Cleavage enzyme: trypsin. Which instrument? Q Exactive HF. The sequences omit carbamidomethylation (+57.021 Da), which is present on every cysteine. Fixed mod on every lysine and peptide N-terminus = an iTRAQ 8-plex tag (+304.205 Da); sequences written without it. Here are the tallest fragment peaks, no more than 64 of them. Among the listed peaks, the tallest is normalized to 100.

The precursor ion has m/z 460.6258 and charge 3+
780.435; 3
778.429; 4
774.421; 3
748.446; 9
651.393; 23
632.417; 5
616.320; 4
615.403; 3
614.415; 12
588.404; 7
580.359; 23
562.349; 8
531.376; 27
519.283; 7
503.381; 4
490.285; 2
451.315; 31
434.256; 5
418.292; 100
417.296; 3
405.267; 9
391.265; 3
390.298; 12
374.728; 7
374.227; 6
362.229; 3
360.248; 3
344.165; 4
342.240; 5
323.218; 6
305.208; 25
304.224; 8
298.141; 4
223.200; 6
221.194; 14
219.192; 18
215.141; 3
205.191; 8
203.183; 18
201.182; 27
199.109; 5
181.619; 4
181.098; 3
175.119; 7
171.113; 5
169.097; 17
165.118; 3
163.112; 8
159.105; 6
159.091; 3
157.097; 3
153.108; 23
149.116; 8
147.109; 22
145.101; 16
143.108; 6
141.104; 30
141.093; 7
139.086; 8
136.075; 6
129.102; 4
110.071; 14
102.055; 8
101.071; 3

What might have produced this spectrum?
1. LITPAEK, 99%

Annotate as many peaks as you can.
{"102.055": "imm E", "305.208": "whole tag", "374.728": "y4++", "390.298": "a1", "418.292": "b1", "451.315": "y1", "503.381": "a2", "531.376": "b2", "562.349": "y2-H2O", "580.359": "y2", "614.415": "b3-H2O", "632.417": "b3", "651.393": "y3", "748.446": "y4"}